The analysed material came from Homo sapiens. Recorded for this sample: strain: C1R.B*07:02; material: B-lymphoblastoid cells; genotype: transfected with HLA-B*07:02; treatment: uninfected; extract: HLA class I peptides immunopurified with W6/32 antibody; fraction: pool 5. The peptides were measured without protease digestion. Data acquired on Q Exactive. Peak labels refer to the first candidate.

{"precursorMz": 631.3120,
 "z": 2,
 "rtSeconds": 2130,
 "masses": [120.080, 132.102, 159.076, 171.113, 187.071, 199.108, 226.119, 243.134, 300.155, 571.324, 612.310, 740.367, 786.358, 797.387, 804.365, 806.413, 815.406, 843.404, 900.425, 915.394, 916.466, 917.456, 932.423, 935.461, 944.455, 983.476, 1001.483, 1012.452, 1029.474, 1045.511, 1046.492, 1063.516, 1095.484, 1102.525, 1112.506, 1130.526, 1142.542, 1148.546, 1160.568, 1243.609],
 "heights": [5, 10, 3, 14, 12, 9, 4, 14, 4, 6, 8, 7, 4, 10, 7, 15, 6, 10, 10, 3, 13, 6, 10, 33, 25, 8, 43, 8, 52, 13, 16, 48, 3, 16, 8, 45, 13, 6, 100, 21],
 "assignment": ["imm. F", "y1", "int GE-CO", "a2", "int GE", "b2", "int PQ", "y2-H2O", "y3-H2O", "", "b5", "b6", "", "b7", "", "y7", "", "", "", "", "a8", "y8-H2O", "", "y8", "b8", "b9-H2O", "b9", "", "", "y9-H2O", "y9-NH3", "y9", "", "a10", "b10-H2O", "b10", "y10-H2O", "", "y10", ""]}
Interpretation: TPQERQGFGEL
Est. probability: 0.99
Mods: none; Bond coverage: 10 of 10; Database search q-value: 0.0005; From protein: DNA repair nuclease/redox regulator APEX1 (APEX1, P27695); Position in protein: 233-243; Neutral mass: 1260.609 Da; Order taken from the database: none